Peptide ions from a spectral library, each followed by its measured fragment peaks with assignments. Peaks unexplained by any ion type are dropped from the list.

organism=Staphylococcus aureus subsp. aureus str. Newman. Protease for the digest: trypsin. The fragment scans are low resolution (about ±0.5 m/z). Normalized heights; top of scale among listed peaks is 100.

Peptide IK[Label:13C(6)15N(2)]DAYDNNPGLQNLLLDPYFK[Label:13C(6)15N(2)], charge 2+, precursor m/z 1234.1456
BEGIN PEAKS
562.32	90 <y4>
563.42	19 <y4 isotope>
677.37	15 <y5>
714.48	14 <b6>
763.70	6 <y13++>
790.52	13 <y6>
828.49	10 <b7>
903.61	18 <y7>
925.55	15 <b8-NH3>
942.52	28 <b8>
943.57	8 <b8 isotope>
1113.70	18 <y9-NH3>
1114.63	6 <y9-NH3 isotope>
1130.75	17 <y9>
1131.72	7 <y9 isotope>
1168.78	10 <y20-H2O++>
1192.71	10 <b11-NH3>
1209.67	13 <b11>
1210.59	10 <b11 isotope>
1337.80	17 <b12>
1338.83	7 <b12 isotope>
1429.02	17 <y12>
1509.03	6 <y13-NH3>
1525.94	100 <y13>
1526.91	53 <y13 isotope>
1564.83	17 <b14>
1640.00	11 <y14>
1641.01	7 <y14 isotope>
1661.01	5 <b15-NH3>
1677.87	14 <b15>
1678.90	10 <b15 isotope>
1754.00	27 <y15>
1755.04	30 <y15 isotope>
1790.95	19 <b16>
1792.02	14 <b16 isotope>
1869.13	10 <y16>
1889.12	11 <b17-NH3>
1906.08	85 <b17>
1907.02	52 <b17 isotope>
END PEAKS
Confidence: confident, 99%

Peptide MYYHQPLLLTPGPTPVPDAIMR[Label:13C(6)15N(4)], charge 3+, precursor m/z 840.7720
BEGIN PEAKS
554.03	4 <y10++>
622.11	12 <y12-H2O++ or b10-H2O++>
631.06	100 <y12++ or b10++>
681.61	20 <y13++>
708.24	4 <b12++>
712.53	7 <y6>
807.13	3 <b14++>
811.49	2 <y7>
820.33	7 <b6>
908.60	19 <y8>
909.78	4 <y8 isotope>
1106.80	5 <y10>
1107.79	2 <y10 isotope>
1159.80	6 <b9>
1160.90	5 <b9 isotope>
1163.75	4 <y11>
1164.74	1 <y11 isotope>
1260.88	38 <y12 or b10>
END PEAKS
Confidence: confident, 99%

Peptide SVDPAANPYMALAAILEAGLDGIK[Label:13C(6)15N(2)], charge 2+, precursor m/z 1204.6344
BEGIN PEAKS
541.31	5 <b6>
610.39	13 <y6>
637.30	4 <b7-H2O>
638.34	18 <b7-NH3>
655.33	18 <b7>
656.27	7 <b7 isotope>
681.53	12 <y7>
810.52	17 <y8>
898.55	4 <b9-NH3>
923.62	47 <y9>
924.63	14 <y9 isotope>
1029.61	4 <b10-NH3>
1036.61	31 <y10>
1037.68	8 <y10 isotope>
1046.51	10 <b10>
1054.35	100 <y21++>
1099.60	5 <b11-H2O>
1100.50	8 <b11-NH3>
1107.78	36 <y11>
1108.76	15 <y11 isotope>
1111.94	24 <y22++>
1117.72	6 <b11>
1118.79	5 <b11 isotope>
1178.70	26 <y12>
1179.73	14 <y12 isotope>
1230.83	4 <b12>
1283.75	6 <b13-H2O>
1291.84	29 <y13>
1292.93	12 <y13 isotope>
1301.72	5 <b13>
1302.76	3 <b13 isotope>
1354.80	6 <b14-H2O>
1362.98	22 <y14>
1363.84	12 <y14 isotope>
1372.85	9 <b14>
1374.01	4 <b14 isotope>
1467.91	6 <b15-H2O>
1485.93	4 <b15>
1493.98	15 <y15>
1494.99	6 <y15 isotope>
1599.06	3 <b16>
1656.94	4 <y16>
1711.09	3 <b17-NH3>
1754.08	76 <y17>
1755.08	55 <y17 isotope>
1799.00	4 <b18>
1867.97	22 <y18>
1869.14	20 <y18 isotope>
END PEAKS
Confidence: confident, 99%